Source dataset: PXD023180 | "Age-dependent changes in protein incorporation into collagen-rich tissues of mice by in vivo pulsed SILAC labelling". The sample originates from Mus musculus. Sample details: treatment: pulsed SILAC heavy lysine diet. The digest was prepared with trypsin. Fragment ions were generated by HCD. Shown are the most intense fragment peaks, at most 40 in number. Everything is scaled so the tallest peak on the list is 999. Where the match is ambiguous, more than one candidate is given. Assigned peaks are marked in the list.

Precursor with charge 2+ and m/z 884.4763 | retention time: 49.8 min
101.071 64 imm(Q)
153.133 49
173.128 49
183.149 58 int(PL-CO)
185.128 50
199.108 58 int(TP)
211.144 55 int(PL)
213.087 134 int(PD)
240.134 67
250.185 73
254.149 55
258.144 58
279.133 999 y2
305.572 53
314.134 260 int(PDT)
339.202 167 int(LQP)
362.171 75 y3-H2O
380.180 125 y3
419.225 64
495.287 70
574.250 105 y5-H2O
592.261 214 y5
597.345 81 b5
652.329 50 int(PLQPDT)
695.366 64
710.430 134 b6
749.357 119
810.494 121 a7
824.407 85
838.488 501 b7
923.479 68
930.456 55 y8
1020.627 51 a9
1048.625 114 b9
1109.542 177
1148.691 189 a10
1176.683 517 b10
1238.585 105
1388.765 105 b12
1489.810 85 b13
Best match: RNNVILQPLQPDTPY
Assignment confidence: 0.99
Molecular formula: C79H126N22O24
Calculated mass: 1766.9315 Da
Error: +3.7 ppm
Cleavages seen: 7 of 14
Organism: Mus musculus